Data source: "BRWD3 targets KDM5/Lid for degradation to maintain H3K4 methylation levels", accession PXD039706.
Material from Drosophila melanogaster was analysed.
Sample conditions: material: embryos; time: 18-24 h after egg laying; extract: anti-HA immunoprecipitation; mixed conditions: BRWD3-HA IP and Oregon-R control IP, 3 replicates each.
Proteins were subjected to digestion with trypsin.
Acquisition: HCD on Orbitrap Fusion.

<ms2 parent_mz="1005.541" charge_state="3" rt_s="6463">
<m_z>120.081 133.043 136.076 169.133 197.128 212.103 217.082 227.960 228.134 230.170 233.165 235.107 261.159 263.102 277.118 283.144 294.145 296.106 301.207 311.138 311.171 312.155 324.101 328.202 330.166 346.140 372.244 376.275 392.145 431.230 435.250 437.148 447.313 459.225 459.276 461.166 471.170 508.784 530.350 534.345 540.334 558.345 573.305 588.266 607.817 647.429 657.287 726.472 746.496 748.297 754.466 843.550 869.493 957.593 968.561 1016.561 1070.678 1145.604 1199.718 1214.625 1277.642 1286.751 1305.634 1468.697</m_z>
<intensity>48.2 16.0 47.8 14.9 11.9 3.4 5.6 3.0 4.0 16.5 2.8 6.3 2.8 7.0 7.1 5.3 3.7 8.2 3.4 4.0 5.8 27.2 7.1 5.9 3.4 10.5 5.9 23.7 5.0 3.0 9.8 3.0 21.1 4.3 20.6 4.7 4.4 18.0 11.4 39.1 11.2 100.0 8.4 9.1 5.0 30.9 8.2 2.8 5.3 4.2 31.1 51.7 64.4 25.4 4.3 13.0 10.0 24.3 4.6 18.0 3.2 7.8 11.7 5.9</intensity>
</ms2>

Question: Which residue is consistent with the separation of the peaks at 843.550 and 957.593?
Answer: They sit 114.043 apart, and that matches asparagine (N) (residue mass 114.043).

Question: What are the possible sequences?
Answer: [TMT6plex]-AASVPVDFEC[Carbamidomethyl]YFLSEINPVLSAK[TMT6plex]
Conf.: 99%

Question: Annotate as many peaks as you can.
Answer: 120.08: imm F | 133.04: imm C(cam) | 136.08: imm Y | 169.13: VP-CO internal | 197.13: VP internal | 212.10: NP internal | 217.08: SE internal | 228.13: IN internal | 230.17: whole tag | 233.17: FL-CO internal | 235.11: DF-CO internal | 261.16: FL internal | 263.10: DF internal | 277.12: FE internal | 283.14: YF-CO internal | 296.11: C[Carbamidomethyl]Y-CO internal | 301.21: b1 | 311.14: YF internal | 311.17: NPV internal | 312.16: PVD internal | 324.10: C[Carbamidomethyl]Y internal | 330.17: LSE internal | 372.24: b2 | 376.28: y1 | 392.15: DFE internal | 437.15: FEC[Carbamidomethyl] internal | 447.31: y2 | 459.23: PVDF internal | 459.28: b3 | 471.17: C[Carbamidomethyl]YF internal | 530.35: a4 | 534.35: y3 | 540.33: b4-H2O | 558.35: b4 | 588.27: PVDFE internal | 647.43: y4 | 726.47: a6 | 746.50: y5 | 748.30: PVDFEC[Carbamidomethyl] internal | 754.47: b6 | 843.55: y6 | 869.49: b7 | 957.59: y7 | 1016.56: b8 | 1070.68: y8 | 1145.60: b9 | 1199.72: y9 | 1277.64: a10 | 1286.75: y10 | 1305.63: b10 | 1468.70: b11

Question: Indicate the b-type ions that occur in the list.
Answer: b1, b2, b3, b4, b6, b7, b8, b9, b10 and b11.

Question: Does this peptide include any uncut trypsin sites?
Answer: There are none.

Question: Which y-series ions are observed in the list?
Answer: y1, y2, y3, y4, y5, y6, y7, y8, y9 and y10.